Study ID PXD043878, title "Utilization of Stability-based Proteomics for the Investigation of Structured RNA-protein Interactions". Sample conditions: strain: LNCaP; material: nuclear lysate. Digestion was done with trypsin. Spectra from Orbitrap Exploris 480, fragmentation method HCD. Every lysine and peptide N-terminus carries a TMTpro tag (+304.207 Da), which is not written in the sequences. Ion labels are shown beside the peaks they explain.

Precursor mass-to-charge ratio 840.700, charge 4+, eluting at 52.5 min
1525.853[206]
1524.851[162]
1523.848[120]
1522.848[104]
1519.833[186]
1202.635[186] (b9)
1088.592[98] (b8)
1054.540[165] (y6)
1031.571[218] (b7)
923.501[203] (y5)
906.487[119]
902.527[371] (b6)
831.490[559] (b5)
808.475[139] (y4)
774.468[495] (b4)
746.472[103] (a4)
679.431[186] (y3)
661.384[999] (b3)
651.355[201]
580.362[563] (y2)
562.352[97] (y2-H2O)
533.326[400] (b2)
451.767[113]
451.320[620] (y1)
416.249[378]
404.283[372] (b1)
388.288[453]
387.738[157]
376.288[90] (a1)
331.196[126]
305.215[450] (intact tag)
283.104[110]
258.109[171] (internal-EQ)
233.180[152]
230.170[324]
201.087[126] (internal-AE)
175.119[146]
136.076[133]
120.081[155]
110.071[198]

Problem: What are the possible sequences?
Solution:
- VEQLGAEGNVEESQKVMDEVEK | very strong

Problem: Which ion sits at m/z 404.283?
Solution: Peak m/z 404.283 -> b1: the first residue (V), charge 1+.